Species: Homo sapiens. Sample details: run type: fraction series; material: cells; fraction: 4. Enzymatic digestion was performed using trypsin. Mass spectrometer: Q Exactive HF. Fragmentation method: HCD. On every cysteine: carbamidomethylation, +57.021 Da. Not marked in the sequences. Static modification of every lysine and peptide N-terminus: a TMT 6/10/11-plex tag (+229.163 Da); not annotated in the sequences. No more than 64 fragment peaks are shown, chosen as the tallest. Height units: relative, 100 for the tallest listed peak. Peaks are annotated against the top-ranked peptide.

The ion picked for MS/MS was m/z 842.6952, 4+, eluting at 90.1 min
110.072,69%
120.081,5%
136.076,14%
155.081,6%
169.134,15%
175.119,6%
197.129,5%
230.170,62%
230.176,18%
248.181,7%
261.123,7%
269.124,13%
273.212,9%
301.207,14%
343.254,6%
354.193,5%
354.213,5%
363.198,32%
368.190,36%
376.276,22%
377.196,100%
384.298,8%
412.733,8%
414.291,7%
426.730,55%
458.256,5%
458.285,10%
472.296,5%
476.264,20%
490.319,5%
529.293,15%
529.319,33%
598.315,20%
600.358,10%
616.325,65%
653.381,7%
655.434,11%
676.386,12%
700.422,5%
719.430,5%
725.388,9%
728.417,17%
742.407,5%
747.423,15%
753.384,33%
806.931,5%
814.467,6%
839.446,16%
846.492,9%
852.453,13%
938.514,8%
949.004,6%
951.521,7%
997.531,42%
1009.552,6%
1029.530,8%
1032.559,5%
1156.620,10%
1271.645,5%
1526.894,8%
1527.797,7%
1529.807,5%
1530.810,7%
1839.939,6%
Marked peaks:
m/z 377.196: b5(2+)
m/z 110.072: immonium H
m/z 616.325: b4
m/z 230.170: cleaved tag
m/z 426.730: b6(2+)
m/z 997.531: y15-CH4SO(2+)
m/z 368.190: b5-H2O(2+)
m/z 753.384: b5
m/z 376.276: y1
m/z 476.264: b7(2+)
m/z 598.315: b4-H2O
m/z 839.446: y19(3+)
m/z 169.134: internal PV-CO
m/z 529.293: b3
m/z 136.076: immonium Y
m/z 269.124: internal PGN
m/z 852.453: b6
m/z 655.434: y4-CH4SO
m/z 725.388: a5
m/z 1029.530: y15(2+)
m/z 951.521: b7
m/z 1530.810: y10-H2O M+1
m/z 261.123: internal YP
m/z 155.081: internal PG
m/z 719.430: y4
m/z 458.256: b2
m/z 1529.807: y10-H2O
m/z 197.129: internal PV
ID: NNASHVVYPVPGNLEEEEWVRPVM[Oxidation]K
Probability: 0.90
Close rivals: none close
Formula: C145[13C]8H237N37[15N]2O44S | Calculated mass: 3366.7436 Da | Backbone bonds with an ion: 9 of 24 | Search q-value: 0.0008 | Source protein: SWI/SNF complex subunit SMARCC2 (SMARCC2, Q8TAQ2) | Taxon: Homo sapiens | Precursor neutral mass: 3366.752 Da | Order taken from the database: N1-N2, Y8-V10, P11-R21, P22-M24
Likely co-fragmented peptide: ALDFAVGEYNK, charge 2, m/z 842.97; its peaks: b2 414.291, y2 490.319, b3 529.319, y3 653.381, b4 676.386, b5 747.423, b6 846.492, y6 938.514, y7 1009.552, b8 1032.559, y8 1156.620, y9 1271.645